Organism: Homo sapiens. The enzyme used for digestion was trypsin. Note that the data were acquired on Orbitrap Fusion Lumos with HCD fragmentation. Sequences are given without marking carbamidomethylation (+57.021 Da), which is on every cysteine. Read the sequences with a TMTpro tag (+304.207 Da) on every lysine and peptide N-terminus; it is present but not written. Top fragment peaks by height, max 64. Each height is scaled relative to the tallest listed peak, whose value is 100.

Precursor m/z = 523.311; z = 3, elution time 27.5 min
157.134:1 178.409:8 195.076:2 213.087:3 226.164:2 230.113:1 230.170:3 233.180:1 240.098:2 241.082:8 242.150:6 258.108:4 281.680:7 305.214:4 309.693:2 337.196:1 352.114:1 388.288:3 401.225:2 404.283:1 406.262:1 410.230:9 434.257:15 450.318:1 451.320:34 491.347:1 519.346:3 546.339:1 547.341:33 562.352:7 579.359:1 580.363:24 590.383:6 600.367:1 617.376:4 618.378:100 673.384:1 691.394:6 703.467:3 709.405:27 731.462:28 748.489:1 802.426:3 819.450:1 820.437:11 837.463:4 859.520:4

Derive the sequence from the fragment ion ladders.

The precursor's neutral mass is 1566.911 Da, given m/z 523.311 and charge 3+.

y ions in order from the C-terminus, measured from water plus a proton (19.018):
y1 451.320: +432.302 = K(+304.21)
y2 580.363: +129.043 = E
y3 709.405: +129.042 = E
y4 837.463: +128.058 = Q
Step from the last y ion to MH+: 730.46 = a gap, left open

Beginning at a proton (1.007), read the b ions from the N-terminus:
b1 434.257: +433.250 = E with the terminal +304.21
b2 547.341: +113.084 = L/I
b3 618.378: +71.037 = A
b4 731.462: +113.084 = L/I
b5 859.520: +128.058 = Q
How far from the last b ion to MH+ minus water? 690.39 = a gap, left open

The sequence assigned to this spectrum is ELALQEEK, and its computed mass is 1566.911 Da. Caveat: nothing in these steps tells L from I.

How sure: firm, 99%
What each peak is:
226.164 y1 2+
230.113 int QE-CO
240.098 int QE-H2O
242.150 int LQ
258.108 int QE
281.680 y2-H2O 2+
305.214 whole tag
406.262 a1
410.230 y4-H2O 2+
434.257 b1
451.320 y1
519.346 a2
547.341 b2
562.352 y2-H2O
580.363 y2
590.383 a3
600.367 b3-H2O
618.378 b3
691.394 y3-H2O
703.467 a4
709.405 y3
731.462 b4
819.450 y4-H2O
820.437 y4-NH3
837.463 y4
859.520 b5